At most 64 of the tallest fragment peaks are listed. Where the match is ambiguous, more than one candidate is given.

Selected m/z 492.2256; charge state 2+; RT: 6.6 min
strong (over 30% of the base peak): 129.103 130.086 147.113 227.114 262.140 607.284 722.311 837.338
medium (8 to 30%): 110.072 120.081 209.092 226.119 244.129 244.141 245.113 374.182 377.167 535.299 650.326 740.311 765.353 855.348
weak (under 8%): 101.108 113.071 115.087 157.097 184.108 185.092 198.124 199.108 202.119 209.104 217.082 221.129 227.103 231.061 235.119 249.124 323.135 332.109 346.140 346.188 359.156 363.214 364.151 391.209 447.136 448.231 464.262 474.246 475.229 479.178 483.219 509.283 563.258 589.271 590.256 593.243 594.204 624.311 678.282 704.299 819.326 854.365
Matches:
1. SRFTDDDK (confidence 0.99)
PTMs: none
Formula: C40H62N12O17
Error: +1.1 ppm
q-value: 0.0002
Taxon: Mus musculus
Measured neutral mass: 982.437 Da
Order not fixed by the main ion series: S1-R2, T4-D5
Peak identities:
101.108  K immonium
120.081  F immonium
129.103  y1-18
130.086  y1-17
147.113  y1
217.082  int(TD)
221.129  int(FT-28)
227.114  b2-17
231.061  int(DD)
244.129  y2-18
244.141  b2
245.113  y2-17
249.124  int(FT)
262.140  y2
332.109  int(TDD)
346.140  int(FTD-18)
359.156  y3-18
363.214  a3
364.151  int(FTD)
374.182  b3-17
377.167  y3
391.209  b3
447.136  int(TDDD)
474.246  b4-18
475.229  b4-17
479.178  int(FTDD)
483.219  prec-18^2+
589.271  b5-18
590.256  b5-17
593.243  y5
607.284  b5
704.299  b6-18
722.311  b6
740.311  y6
819.326  b7-18
837.338  b7

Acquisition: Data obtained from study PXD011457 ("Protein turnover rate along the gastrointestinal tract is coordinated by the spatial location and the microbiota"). Sample organism: Mus musculus. The study measures protein turnover and expression of intestinal epithelial cell proteins in mice by in vivo stable isotope labelling over time. Five intestinal segments are compared, and germ-free mice are compared with conventionally raised mice. Proteins were digested with trypsin. These are HCD spectra.